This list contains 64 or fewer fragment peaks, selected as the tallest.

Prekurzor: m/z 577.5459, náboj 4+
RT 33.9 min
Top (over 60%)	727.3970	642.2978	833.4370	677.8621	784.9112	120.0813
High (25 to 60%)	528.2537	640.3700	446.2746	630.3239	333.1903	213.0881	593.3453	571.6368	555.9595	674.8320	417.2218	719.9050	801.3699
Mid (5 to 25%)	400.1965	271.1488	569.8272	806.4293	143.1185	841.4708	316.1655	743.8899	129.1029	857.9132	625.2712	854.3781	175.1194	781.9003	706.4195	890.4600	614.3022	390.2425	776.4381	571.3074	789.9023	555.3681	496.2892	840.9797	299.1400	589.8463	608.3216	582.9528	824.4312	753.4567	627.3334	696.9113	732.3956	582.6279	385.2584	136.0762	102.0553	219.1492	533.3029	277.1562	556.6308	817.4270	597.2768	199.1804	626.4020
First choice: RNEQNPDVTDRFELFITGR
Reliability: confident, 99%
Also possible: none found
Elemental formula: C99H155N31O33; Precursor error: +6.1 ppm; Bonds covered: 14 of 18; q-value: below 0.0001; Neutral mass: 2306.154 Da; Order taken from the database: R1-N2, R11-E13, T17-G18
Ions assigned:
mz,ion
102.06,imm. E
120.08,imm. F
175.12,y1
213.09,int PD
271.15,b2
316.17,y3-NH3
333.19,y3
400.20,b3
446.27,y4
528.25,b4
555.96,y14^3
569.83,y9^2
593.35,y5
614.30,a5
625.27,b5-NH3
627.33,y10^2
642.30,b5
677.86,y11^2
706.42,y6
727.40,y12^2
784.91,y13^2
801.37,b13^2
824.43,y14-H2O^2
833.44,y14^2
854.38,b7
857.91,b14^2
890.46,y15^2

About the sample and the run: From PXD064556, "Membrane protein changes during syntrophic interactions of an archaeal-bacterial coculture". Species in the dataset: Nitratidesulfovibrio vulgaris str. Hildenborough and Methanococcus maripaludis S2. The sample: material: whole cells; medium: CCMA medium, anaerobic, 37 °C; time: stationary phase. Proteins were cut into peptides with trypsin. Spectra were acquired by HCD fragmentation; the instrument was Orbitrap Exploris 480.